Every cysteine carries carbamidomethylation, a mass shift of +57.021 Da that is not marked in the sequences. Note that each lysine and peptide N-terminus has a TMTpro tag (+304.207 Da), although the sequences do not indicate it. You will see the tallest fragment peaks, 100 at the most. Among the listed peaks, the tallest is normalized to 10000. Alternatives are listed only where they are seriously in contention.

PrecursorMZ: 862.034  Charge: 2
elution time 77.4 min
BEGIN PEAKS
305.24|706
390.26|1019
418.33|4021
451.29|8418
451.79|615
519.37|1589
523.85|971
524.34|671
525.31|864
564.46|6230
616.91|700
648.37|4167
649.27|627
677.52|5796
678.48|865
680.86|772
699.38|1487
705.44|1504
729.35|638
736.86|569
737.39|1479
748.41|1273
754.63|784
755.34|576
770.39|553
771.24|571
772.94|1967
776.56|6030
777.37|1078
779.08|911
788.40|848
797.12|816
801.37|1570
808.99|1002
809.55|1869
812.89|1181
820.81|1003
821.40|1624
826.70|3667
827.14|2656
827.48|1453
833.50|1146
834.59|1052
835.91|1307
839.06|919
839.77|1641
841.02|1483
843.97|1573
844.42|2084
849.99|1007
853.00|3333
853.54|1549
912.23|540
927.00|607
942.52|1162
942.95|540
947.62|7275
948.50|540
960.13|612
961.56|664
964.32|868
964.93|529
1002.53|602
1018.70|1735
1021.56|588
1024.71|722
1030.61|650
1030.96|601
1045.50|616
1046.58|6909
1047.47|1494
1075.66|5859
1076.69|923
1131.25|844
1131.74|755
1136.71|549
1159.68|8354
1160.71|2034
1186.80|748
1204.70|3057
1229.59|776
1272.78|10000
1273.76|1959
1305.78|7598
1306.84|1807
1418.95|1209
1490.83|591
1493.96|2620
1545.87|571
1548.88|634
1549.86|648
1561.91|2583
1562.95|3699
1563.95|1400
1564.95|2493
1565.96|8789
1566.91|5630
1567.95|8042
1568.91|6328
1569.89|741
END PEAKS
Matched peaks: y1 +K 451.29, y2 +L 564.46, y3 +L 677.52, y4 +V 776.56, y6 +GN 947.62, y7 +A 1018.70, y8 +G 1075.66, y9 +E 1204.70, y10 +T 1305.78, b1 +L 418.33, b2 +T 519.37, b3 +E 648.37, b4 +G 705.44, b6 +AG 833.50, b8 +NV 1046.58, b9 +L 1159.68, b10 +L 1272.78, y9-H2O 1186.80, a1 390.26, a9 1131.74, prec-H2O^2+ 853.00, b3 M+1 649.27, y3 M+1 678.48, y4 M+1 777.37, y6 M+1 948.50, b8 M+1 1047.47, y8 M+1 1076.69, b9 M+1 1160.71, b10 M+1 1273.76, y10 M+1 1306.84
Matches: {"LTEGAGNVLLK": 0.99}
Mods: only the fixed ones
Chemical formula: C65[13C]14H137N15[15N]4O22
Calculated mass: 1722.0537 Da
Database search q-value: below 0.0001
Neutral mass: 1722.053 Da
Order taken from the database: none

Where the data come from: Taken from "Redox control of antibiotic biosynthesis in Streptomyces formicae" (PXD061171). Species sampled: Streptomyces formicae. The peptides come from proteins digested with trypsin. Recorded with CID fragmentation (instrument: Orbitrap Eclipse). Expect fragment mass errors of up to 0.5 m/z.